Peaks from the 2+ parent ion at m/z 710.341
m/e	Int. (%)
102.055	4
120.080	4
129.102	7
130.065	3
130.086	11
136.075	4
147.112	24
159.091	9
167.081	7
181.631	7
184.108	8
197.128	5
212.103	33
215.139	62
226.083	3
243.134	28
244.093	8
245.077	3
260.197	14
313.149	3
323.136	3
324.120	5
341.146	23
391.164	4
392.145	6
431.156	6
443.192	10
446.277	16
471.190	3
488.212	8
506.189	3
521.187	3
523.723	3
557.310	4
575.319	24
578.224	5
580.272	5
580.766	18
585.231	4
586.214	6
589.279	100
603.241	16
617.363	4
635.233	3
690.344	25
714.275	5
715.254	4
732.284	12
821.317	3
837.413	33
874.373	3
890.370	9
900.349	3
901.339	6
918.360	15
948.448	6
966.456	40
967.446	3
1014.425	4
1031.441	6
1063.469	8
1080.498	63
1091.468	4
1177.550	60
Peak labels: {"589.28": "y9++", "1080.50": "y8", "215.14": "a2", "1177.55": "y9", "966.46": "y7", "837.41": "y6", "212.10": "int(PN)", "243.13": "b2", "690.34": "y5", "147.11": "y1", "575.32": "y4", "341.15": "int(EPN)", "580.77": "y9-NH3++", "446.28": "y3", "603.24": "int(PNEFD)", "260.20": "y2", "732.28": "int(PNEFDE)", "130.09": "y1-NH3", "159.09": "imm(W)", "184.11": "int(PN-CO)", "1063.47": "y8-NH3", "488.21": "int(PNEF)", "244.09": "int(NE)", "129.10": "y1-H2O", "431.16": "int(DEW)", "392.15": "int(EFD)", "948.45": "y7-H2O", "578.22": "int(FDEW)", "580.27": "y9-H2O++", "557.31": "y4-H2O", "102.06": "imm(E)", "120.08": "imm(F)", "323.14": "int(EPN-H2O)", "245.08": "int(DE)", "226.08": "int(NE-H2O)", "521.19": "int(EFDE)", "506.19": "int(NEFD)"}
Leading candidate: LEPNEFDEWIK
Confidence: 0.99
Monoisotopic mass: 1418.6718 Da; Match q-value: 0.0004

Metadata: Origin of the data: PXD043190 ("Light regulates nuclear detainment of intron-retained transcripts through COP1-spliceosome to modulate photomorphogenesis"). Species: Arabidopsis thaliana. The digest was prepared with trypsin. Precursors were fragmented using HCD; instrument: Orbitrap Fusion.